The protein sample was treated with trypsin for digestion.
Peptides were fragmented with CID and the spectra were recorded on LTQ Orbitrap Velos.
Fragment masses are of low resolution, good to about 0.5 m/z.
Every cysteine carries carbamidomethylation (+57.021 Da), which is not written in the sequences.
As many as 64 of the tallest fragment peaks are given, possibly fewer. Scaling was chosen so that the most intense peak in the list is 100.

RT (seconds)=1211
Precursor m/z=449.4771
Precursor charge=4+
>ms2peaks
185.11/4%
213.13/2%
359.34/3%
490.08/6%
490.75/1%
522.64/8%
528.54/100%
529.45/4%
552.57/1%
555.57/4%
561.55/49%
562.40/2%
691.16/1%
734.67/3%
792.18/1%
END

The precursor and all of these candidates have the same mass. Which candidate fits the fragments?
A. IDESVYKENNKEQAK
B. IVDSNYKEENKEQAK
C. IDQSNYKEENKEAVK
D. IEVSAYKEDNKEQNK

Candidate B: IVDSNYKEENKEQAK. b and y ions matched to peaks: 3 for A, 10 for B, 4 for C and 1 for D.

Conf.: very strong
Interpreted peaks: 185.11 is a2, 213.13 is b2, 359.34 is y6^2, 490.08 is y12^3, 528.54 is y13^3, 561.55 is y14^3, 734.67 is y12^2